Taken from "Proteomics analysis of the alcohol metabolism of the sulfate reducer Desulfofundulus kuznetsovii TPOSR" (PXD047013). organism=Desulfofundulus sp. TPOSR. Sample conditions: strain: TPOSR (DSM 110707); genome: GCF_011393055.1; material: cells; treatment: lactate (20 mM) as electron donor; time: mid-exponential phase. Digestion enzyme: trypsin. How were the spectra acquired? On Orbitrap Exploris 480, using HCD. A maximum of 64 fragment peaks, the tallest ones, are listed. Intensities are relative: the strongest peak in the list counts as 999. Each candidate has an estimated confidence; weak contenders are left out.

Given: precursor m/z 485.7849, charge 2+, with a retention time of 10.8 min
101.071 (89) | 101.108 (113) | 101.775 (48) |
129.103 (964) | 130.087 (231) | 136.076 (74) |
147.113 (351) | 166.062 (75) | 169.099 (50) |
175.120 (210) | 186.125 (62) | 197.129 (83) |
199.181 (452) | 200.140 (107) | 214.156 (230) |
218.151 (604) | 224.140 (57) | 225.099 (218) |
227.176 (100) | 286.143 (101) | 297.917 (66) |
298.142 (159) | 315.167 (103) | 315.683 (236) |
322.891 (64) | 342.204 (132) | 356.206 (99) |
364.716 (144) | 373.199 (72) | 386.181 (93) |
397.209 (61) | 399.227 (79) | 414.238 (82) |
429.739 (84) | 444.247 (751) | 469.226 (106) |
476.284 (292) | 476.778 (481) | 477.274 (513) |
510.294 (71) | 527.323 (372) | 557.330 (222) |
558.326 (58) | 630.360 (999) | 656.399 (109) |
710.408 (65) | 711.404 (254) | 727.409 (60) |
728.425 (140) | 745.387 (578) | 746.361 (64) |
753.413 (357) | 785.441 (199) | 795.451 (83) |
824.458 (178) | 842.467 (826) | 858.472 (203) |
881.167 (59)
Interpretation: KGEVLPEAK
Estimated probability: 0.99
Other possibilities: nothing close
Calculated mass: 969.5495 Da
Error: +5.9 ppm
Explained intensity: 57%
Backbone bonds with an ion: 7 of 8
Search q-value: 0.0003
Source protein: Small ribosomal subunit protein uS3 (rpsC, A0A1M6G884)
Measured neutral mass: 969.555 Da
Cleavage: one end was not made by the enzyme
Fragment ions: a1 at 101.108, y1-18 at 129.103, y1-17 at 130.087, y1 at 147.113, b2-17 at 169.099, b2 at 186.125, y2-18 at 200.140, y2 at 218.151, internal GEV at 286.143, b3-17 at 298.142, b3 at 315.167, internal EVL at 342.204, b4-17 at 397.209, internal GEVL at 399.227, b4 at 414.238, y4 at 444.247, p-18^2 at 476.778, p-17^2 at 477.274, b5-17 at 510.294, b5 at 527.323, y5 at 557.330, y6 at 656.399, b7 at 753.413, y7 at 785.441, b8 at 824.458, y8 at 842.467